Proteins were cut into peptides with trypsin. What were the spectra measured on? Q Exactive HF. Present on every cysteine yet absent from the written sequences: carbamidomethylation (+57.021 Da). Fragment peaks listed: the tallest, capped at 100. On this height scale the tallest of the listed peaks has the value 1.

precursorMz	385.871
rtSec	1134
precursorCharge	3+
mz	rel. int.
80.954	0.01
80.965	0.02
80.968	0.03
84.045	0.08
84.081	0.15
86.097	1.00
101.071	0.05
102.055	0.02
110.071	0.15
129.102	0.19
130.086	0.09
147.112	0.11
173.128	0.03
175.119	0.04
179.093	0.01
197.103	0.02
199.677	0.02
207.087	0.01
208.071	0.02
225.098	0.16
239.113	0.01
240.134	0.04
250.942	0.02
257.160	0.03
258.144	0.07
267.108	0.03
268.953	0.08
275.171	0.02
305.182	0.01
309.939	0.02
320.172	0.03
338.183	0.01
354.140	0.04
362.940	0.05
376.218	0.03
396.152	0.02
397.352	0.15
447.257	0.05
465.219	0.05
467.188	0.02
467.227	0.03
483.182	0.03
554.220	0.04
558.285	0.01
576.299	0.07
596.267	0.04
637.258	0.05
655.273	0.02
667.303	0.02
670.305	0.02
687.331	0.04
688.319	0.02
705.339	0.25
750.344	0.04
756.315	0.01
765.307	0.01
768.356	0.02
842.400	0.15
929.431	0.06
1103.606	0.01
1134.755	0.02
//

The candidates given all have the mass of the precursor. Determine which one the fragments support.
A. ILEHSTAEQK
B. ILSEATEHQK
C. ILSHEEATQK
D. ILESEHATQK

ILSHEEATQK, listed as C. Matched fragment ions of the b and y series: 5 for A, 5 for B, 9 for C and 6 for D.

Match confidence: almost certain, 99%
Peak assignments:
imm(E-H2O) 84.045
imm(K-NH3) 84.081
imm(L/I) 86.097
imm(Q) 101.071
imm(E) 102.055
imm(H) 110.071
y1-H2O 129.102
y1-NH3 130.086
y1 147.112
int SH-CO 197.103
int SH-H2O 207.087
int SH 225.098
int HE-CO 239.113
y2-H2O 257.160
y2-NH3 258.144
int HE 267.108
y2 275.171
int LSH-H2O 320.172
int LSH 338.183
int SHE 354.140
y3 376.218
int HEE 396.152
y4 447.257
y8 2+ 465.219
int HEEA 467.188
int LSHE 467.227
int SHEE 483.182
y5-H2O 558.285
y5 576.299
y6-H2O 687.331
y6-NH3 688.319
y6 705.339
y7 842.400
y8 929.431